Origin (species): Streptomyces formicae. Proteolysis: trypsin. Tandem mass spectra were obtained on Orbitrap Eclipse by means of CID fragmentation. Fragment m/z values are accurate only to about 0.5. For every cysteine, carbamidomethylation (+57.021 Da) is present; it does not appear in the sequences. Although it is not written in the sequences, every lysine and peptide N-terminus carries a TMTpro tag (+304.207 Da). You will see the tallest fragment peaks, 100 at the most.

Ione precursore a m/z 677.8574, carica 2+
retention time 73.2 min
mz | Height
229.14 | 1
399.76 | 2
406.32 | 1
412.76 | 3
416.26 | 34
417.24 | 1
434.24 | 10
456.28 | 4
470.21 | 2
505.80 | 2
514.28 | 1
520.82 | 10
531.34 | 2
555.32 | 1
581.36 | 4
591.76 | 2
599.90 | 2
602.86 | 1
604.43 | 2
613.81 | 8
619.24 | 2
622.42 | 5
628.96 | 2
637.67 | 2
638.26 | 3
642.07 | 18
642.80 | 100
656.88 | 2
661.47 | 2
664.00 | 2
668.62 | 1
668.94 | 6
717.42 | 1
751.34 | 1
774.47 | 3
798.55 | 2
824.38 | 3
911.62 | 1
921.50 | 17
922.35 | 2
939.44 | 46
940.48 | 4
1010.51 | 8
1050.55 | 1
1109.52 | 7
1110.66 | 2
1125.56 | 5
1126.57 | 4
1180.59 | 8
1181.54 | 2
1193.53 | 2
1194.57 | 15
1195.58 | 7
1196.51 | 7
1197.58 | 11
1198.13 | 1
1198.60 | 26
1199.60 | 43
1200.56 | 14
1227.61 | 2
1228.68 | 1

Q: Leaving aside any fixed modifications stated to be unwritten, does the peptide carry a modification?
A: The answer is no.

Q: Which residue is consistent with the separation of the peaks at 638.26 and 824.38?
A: The observed gap, 186.12, agrees with the residue mass of tryptophan (W), 186.08.

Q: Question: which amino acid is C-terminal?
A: R (arginine).

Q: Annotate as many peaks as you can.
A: 416.26 y_4, 417.24 y_4 M+1, 434.24 b_1, 581.36 b_2, 638.26 b_3, 668.94 prec-H2O^2, 774.47 y_7, 824.38 b_4, 921.50 y_8, 922.35 y_8 M+1, 939.44 b_5, 940.48 b_5 M+1, 1010.51 b_6, 1109.52 b_7, 1110.66 b_7 M+1, 1180.59 b_8, 1181.54 b_8 M+1

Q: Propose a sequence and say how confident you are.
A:
1) EFGWDAVAR 99%